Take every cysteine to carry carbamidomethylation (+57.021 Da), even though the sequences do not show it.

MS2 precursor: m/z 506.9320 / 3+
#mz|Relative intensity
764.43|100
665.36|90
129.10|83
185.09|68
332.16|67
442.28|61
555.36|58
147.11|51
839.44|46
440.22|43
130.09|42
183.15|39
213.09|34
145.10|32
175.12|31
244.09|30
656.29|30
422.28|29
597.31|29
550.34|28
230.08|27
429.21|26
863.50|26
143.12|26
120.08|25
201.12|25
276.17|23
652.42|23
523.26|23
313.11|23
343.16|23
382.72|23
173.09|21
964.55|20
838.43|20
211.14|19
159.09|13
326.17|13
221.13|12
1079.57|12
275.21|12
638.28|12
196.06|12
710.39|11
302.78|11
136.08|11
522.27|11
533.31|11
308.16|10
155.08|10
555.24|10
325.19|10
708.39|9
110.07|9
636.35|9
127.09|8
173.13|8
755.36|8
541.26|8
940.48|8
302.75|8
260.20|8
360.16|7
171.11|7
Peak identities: 147.11 y1, 275.21 y2, 422.28 y3, 550.34 y4, 665.36 y5, 764.43 y6, 382.72 y6²⁺, 863.50 y7, 964.55 y8, 1079.57 y9, 597.31 y10²⁺, 213.09 b2, 326.17 b3, 440.22 b4, 555.24 b5, 656.29 b6, 755.36 b7, 129.10 y1-H2O, 130.09 y1-NH3, 533.31 y4-NH3, 308.16 b3-H2O, 638.28 b6-H2O, 185.09 a2, 173.13 internal TV-CO, 183.15 internal PL-CO, 201.12 internal TV, 211.14 internal PL, 230.08 internal ND, 244.09 internal DQ, 276.17 internal FK, 325.19 internal PLN, 343.16 internal LND, 541.26 internal PLNDT, 120.08 Imm-F
Best hit: DPLNDTVVDQFKK 98%
PTMs: none; Molecular formula: C67H107N17O23; Monoisotopic mass: 1517.7726 Da; Precursor error: +1.1 ppm; Explained intensity: 62%; Bond coverage: 11 of 12

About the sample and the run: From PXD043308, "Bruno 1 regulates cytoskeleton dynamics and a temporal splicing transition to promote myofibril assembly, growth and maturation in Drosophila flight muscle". Sample origin: Drosophila melanogaster. Experimental condition: material: flight muscle. Cleavage enzyme: trypsin. Acquisition details: instrument Q Exactive HF, fragmentation HCD.